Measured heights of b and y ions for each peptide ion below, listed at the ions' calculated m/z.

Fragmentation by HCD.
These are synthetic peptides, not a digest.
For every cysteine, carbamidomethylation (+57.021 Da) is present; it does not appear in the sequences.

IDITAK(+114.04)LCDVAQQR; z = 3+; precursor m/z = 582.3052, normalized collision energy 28
175.119 11 y_1
229.118 68 b_2
251.640 2 y_4++
301.174 3 y_5++
303.178 15 y_2
342.202 12 b_3
431.236 31 y_3
438.703 12 y_7++
443.250 11 b_4
495.245 4 y_8++
502.273 86 y_4
514.287 5 b_5
572.787 4 b_9++
601.342 32 y_5
616.314 52 y_9++
651.833 63 y_10++
702.357 100 y_11++
716.369 54 y_6
756.425 13 b_6
758.899 83 y_12++
816.412 63 y_13++
869.509 7 b_7
876.399 73 y_7
989.483 59 y_8
1029.540 1 b_8
1144.567 5 b_9
1231.621 8 y_9
1302.658 4 y_10

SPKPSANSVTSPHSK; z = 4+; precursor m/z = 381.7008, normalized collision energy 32
147.113 6 y_1
157.097 36 b_3++
185.092 24 b_2
234.145 26 y_2
234.632 18 y_4++
249.140 1 b_5++
278.148 11 y_5++
313.187 17 b_3
328.672 16 y_6++
341.680 5 b_7++
371.204 41 y_3
410.240 2 b_4
421.722 2 y_8++
468.257 100 y_4
497.272 18 b_5
555.289 36 y_5
568.309 36 b_6
656.336 84 y_6
682.352 11 b_7
755.405 6 y_7
769.384 3 b_8
842.437 4 y_8

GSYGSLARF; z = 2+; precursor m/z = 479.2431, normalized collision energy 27
145.061 7 b_2
166.086 8 y_1
308.124 5 b_3
322.187 4 y_2
365.146 4 b_4
393.224 16 y_3
396.704 2 b_8++
407.216 15 y_7++
452.178 1 b_5
506.309 17 y_4
593.341 31 y_5
650.362 100 y_6
792.400 3 b_8
813.425 23 y_7

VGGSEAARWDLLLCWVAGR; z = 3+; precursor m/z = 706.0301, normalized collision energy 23
157.097 8 b_2
175.119 3 y_1
214.119 2 b_3
232.140 18 y_2
294.666 3 y_5++
301.151 2 b_4
303.178 24 y_3
374.682 23 y_6++
402.246 26 y_4
430.193 3 b_5
431.224 23 y_7++
487.766 9 y_8++
501.230 2 b_6
515.241 12 b_10++
544.308 3 y_9++
571.783 48 b_11++
588.325 52 y_5
628.325 67 b_12++
684.867 35 b_13++
694.861 2 y_11++
728.369 3 b_8
748.356 100 y_6
764.882 23 b_14++
772.911 3 y_12++
808.430 15 y_13++
843.948 24 y_14++
857.922 12 b_15++
861.440 56 y_7
907.456 11 b_16++
908.470 18 y_15++
942.975 14 b_17++
951.986 11 y_16++
974.524 15 y_8
980.497 36 y_17++
1009.007 56 y_18++
1029.475 8 b_10
1087.608 3 y_9
1142.559 21 b_11
1202.635 2 y_10
1255.643 26 b_12
1368.727 14 b_13
1528.758 5 b_14

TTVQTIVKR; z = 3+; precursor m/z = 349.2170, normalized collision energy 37
175.119 100 y_1
201.645 4 y_3++
203.103 17 b_2
258.187 5 y_4++
303.214 50 y_2
308.711 5 y_5++
372.740 2 y_6++
402.282 98 y_3
430.230 1 b_4
515.366 54 y_4
616.414 98 y_5
744.473 52 y_6
843.541 2 y_7

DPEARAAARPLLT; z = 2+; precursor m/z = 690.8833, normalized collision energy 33
520.322 13 y_10++
631.354 1 b_12++
633.370 100 y_12++
812.499 1 y_8

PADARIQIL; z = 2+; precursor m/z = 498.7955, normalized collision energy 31
132.102 11 y_1
169.097 23 b_2
245.186 9 y_2
256.135 4 b_5++
284.124 9 b_3
312.677 2 b_6++
373.245 1 y_3
376.706 100 b_7++
433.248 15 b_8++
511.262 8 b_5
624.346 7 b_6
642.430 5 y_5
713.467 56 y_6
752.405 62 b_7
828.494 89 y_7
865.489 12 b_8
899.531 98 y_8

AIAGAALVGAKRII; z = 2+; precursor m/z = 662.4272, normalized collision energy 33
185.128 51 b_2
245.186 1 y_2
256.166 14 b_3
313.187 23 b_4
378.758 7 y_7++
384.224 34 b_5
401.287 10 y_3
435.300 10 y_8++
455.261 39 b_6
470.819 19 y_9++
506.337 9 y_10++
529.382 10 y_4
534.848 31 y_11++
540.338 15 b_12++
568.345 14 b_7
570.367 80 y_12++
596.880 5 b_13++
600.419 10 y_5
626.909 9 y_13++
657.441 100 y_6
667.414 4 b_8
756.509 72 y_7
869.593 46 y_8
940.630 44 y_9
1011.667 11 y_10
1068.689 29 y_11
1139.726 46 y_12

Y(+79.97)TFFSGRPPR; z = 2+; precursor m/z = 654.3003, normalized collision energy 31
175.119 19 y_1
272.172 6 y_2
291.677 12 y_5++
335.193 54 y_6++
345.085 13 b_2
369.224 100 y_3
408.727 61 y_7++
482.262 57 y_8++
492.153 9 b_3
525.326 3 y_4
532.785 24 y_9++
582.347 13 y_5
669.379 22 y_6
816.448 5 y_7
939.376 68 b_7
963.516 2 y_8
1036.429 2 b_8
1133.482 5 b_9

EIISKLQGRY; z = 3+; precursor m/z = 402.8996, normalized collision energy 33
182.081 14 y_1
243.134 2 b_2
318.677 1 y_5++
338.182 1 y_2
382.724 29 y_6++
395.204 20 y_3
426.240 63 y_7++
482.782 20 y_8++
523.262 50 y_4
636.346 100 y_5
764.441 15 y_6
851.473 21 y_7